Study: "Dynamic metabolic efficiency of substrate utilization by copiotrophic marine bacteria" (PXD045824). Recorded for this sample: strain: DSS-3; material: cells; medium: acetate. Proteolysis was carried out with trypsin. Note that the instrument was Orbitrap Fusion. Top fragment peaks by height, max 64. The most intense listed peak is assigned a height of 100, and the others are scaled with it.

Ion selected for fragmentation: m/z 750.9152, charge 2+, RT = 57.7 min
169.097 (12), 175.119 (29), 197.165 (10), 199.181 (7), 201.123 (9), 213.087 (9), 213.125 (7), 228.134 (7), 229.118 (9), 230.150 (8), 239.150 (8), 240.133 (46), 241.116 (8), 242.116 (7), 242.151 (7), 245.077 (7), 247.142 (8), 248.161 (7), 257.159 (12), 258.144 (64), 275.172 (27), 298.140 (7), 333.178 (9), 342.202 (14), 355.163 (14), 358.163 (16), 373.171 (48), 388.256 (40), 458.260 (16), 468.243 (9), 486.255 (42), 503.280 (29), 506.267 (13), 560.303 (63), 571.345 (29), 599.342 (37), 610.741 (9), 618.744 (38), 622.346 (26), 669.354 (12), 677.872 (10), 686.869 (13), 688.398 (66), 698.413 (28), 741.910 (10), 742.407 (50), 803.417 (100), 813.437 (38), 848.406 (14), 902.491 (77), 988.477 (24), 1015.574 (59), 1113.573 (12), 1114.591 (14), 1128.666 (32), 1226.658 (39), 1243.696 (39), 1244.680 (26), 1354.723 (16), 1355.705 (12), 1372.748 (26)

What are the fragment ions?
201.12: internal DL-CO | 229.12: internal DL | 230.15: a2 | 240.13: b2-H2O | 241.12: b2-NH3 | 242.15: internal LQ | 245.08: internal ED | 257.16: y2-H2O | 258.14: b2 | 275.17: y2 | 342.20: internal DLL | 355.16: b3-H2O | 358.16: internal EDL | 373.17: b3 | 388.26: y3 | 458.26: a4 | 468.24: b4-H2O | 486.26: b4 | 503.28: y4 | 560.30: y5 | 571.35: a5 | 599.34: b5 | 622.35: y11++ | 669.35: b12-NH3++ | 677.87: b12++ | 686.87: y12++ | 688.40: y6 | 698.41: b6 | 741.91: prec-H2O++ | 742.41: prec-NH3++ | 803.42: y7 | 813.44: b7 | 902.49: y8 | 1015.57: y9 | 1113.57: b10 | 1128.67: y10 | 1226.66: b11 | 1243.70: y11 | 1354.72: b12 | 1355.71: y12-NH3 | 1372.75: y12

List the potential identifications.
1. KEDLLVDKGDLQK: high

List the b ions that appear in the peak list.
b2, b3, b4, b5, b6, b7, b10, b11 and b12.